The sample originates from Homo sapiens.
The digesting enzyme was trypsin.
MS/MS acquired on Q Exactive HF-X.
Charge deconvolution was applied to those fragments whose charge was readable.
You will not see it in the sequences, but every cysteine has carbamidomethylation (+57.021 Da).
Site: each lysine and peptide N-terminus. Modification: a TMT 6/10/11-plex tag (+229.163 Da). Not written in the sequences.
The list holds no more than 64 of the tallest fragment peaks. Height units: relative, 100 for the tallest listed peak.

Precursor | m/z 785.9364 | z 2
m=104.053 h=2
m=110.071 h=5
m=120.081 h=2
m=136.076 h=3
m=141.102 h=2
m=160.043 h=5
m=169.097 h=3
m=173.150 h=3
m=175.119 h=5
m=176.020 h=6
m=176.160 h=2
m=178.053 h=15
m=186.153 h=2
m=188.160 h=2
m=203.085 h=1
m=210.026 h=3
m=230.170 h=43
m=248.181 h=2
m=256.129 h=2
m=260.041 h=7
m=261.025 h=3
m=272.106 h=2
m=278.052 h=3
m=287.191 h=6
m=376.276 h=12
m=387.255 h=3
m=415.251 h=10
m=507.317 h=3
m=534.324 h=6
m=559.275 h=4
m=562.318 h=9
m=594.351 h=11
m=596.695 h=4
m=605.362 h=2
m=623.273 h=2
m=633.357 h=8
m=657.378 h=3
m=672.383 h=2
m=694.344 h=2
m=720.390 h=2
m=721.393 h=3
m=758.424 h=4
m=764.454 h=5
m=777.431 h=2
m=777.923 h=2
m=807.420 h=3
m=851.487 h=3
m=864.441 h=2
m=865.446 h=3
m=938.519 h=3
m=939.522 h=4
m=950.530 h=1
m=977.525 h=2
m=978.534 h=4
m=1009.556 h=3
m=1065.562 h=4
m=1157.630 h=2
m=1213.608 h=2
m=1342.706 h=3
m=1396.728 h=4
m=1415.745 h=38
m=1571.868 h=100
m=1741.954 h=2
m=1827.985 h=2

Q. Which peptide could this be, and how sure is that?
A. GQFASSGLSMK
Chance of being right: 0.99

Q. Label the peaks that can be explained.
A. 104.053: imm. M, 120.081: imm. F, 230.170: cleaved tag, 287.191: b1, 376.276: y1, 387.255: a2, 415.251: b2, 507.317: y2, 534.324: a3, 562.318: b3, 594.351: y3, 605.362: a4, 633.357: b4, 720.390: b5, 764.454: y5, 777.431: precursor-NH3^2, 807.420: b6, 851.487: y6, 864.441: b7, 938.519: y7, 977.525: b8, 1009.556: y8

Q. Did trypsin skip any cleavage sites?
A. None.

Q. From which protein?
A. Conserved oligomeric Golgi complex subunit 1 (COG1, Q8WTW3), residues 496 to 506.

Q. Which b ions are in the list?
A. b1, b2, b3, b4, b5, b6, b7 and b8.

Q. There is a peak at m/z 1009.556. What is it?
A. m/z 1009.556 is labelled y8, which refers to the last 8 residues (ASSGLSMK), charge 1+.